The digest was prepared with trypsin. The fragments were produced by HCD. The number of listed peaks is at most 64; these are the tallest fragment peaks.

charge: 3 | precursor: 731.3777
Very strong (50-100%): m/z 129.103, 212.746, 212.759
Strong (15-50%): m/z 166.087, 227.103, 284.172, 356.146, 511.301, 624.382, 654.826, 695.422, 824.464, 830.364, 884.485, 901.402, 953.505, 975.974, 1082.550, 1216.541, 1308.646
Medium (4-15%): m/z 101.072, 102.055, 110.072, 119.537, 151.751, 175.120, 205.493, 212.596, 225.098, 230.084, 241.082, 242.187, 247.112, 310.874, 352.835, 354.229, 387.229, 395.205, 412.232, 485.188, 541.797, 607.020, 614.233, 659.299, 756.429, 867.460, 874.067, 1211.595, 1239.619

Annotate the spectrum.
284.172 -> y2, 412.232 -> y3, 511.301 -> y4, 624.382 -> y5, 695.422 -> y6, 824.464 -> y7, 953.505 -> y8, 1082.550 -> y9, 1211.595 -> y10, 1308.646 -> y11, 654.826 -> y11++, 975.974 -> y16++, 242.187 -> b2, 756.429 -> b6, 884.485 -> b7, 1239.619 -> b10, 129.103 -> y1-H2O, 395.205 -> y3-NH3, 867.460 -> b7-NH3, 227.103 -> internal-PE, 356.146 -> internal-PEE, 485.188 -> internal-PEEE, 614.233 -> internal-PEEEE, 101.072 -> immonium Q, 102.055 -> immonium E, 110.072 -> immonium H

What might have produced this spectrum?
1. LKKEEQQPEEEEALVQHK, 99%

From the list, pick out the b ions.
b2, b6, b7 and b10.

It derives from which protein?
WD repeat-containing protein 91 (WDR91, A4D1P6, Homo sapiens), residues 209 to 226.

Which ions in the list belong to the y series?
y2, y3, y4, y5, y6, y7, y8, y9, y10, y11 and y16.